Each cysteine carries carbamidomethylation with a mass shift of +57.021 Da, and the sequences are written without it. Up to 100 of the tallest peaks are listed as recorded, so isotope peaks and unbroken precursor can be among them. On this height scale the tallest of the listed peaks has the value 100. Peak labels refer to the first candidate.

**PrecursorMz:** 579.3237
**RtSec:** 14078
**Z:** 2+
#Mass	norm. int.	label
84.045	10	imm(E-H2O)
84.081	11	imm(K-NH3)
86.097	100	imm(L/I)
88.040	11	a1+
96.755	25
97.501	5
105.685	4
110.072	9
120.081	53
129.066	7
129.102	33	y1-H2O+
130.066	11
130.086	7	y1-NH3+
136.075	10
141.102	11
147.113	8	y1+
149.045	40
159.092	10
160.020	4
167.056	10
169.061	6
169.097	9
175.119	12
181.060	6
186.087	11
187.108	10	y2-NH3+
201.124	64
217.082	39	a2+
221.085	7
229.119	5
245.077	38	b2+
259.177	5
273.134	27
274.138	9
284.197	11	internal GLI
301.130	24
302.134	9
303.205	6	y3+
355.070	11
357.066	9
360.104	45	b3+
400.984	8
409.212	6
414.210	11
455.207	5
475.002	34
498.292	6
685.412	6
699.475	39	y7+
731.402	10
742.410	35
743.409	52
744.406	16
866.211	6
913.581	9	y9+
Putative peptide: DEDVGLIIVGK
Confidence: high, 99%
Modified residues: none
Precursor mass error: -1.0 ppm
Backbone bonds with an ion: 5 of 10
Protein match: Electron transfer flavoprotein subunit beta (TRIADDRAFT_37485, B3RU85)
Neutral mass: 1156.633 Da
Stretches of unproven order: D1-E2, G5-I8, V9-G10

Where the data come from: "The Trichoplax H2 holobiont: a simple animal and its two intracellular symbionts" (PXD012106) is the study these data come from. Organism(s): Trichoplax sp. H2. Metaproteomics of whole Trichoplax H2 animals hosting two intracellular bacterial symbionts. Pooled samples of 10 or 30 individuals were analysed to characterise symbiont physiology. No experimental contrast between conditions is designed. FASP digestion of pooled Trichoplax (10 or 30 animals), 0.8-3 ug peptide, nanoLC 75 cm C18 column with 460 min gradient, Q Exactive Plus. Experimental condition: material: whole animals. The protease here was trypsin. Precursor fragmentation: HCD.